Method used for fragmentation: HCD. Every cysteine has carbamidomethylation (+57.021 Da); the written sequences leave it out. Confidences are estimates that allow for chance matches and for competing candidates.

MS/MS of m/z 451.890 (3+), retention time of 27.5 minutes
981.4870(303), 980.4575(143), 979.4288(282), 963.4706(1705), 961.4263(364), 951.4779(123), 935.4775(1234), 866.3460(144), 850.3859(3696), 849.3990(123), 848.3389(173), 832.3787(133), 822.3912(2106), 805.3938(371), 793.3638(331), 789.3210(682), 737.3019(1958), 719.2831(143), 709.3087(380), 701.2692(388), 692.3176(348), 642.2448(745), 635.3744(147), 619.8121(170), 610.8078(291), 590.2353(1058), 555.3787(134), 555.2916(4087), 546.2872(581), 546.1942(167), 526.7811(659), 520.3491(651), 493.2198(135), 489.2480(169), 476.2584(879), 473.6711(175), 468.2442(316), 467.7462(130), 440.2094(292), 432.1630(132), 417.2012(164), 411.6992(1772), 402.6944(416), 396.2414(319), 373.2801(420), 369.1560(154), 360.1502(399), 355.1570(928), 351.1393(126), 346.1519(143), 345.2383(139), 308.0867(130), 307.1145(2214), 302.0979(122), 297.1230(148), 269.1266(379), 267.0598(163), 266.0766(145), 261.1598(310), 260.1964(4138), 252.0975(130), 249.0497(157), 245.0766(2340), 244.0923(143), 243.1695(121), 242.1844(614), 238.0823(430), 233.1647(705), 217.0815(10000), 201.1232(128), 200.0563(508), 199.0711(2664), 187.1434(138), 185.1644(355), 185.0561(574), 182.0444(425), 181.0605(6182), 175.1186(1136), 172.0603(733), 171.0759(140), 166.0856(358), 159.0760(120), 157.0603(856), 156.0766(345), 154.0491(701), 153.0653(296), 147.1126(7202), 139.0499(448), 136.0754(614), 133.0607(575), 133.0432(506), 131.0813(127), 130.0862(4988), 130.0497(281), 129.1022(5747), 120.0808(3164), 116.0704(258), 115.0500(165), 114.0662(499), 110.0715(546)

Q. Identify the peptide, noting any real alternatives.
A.
1. DEGTCRDFILK - 90%

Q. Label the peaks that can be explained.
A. 120.0808 immonium F; 129.1022 y1-H2O; 130.0862 y1-NH3; 131.0813 internal GT-CO; 133.0432 immonium C(cam); 147.1126 y1; 159.0760 internal GT; 187.1434 y3²⁺; 217.0815 a2; 233.1647 internal FI-CO; 242.1844 y2-H2O; 243.1695 y2-NH3; 245.0766 b2; 260.1964 y2; 261.1598 internal FI; 302.0979 b3; 351.1393 b6-H2O²⁺; 373.2801 y3; 396.2414 y6²⁺; 432.1630 internal CRD; 467.7462 y7-NH3²⁺; 476.2584 y7²⁺; 520.3491 y4; 526.7811 y8²⁺; 546.2872 y9-H2O²⁺; 555.2916 y9²⁺; 610.8078 y10-H2O²⁺; 619.8121 y10²⁺; 635.3744 y5; 701.2692 b6-H2O; 719.2831 b6

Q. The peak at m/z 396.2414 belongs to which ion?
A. It is y6²⁺ at m/z 396.2414: the last 6 residues (RDFILK), charge 2+.

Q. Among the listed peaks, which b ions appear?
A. b2, b3 and b6.

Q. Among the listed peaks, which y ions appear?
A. y1, y2, y3, y4, y5, y6, y7, y8, y9 and y10.

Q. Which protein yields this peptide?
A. Collagen alpha-3(VI) chain (COL6A3, P12111), residues 3117 to 3127.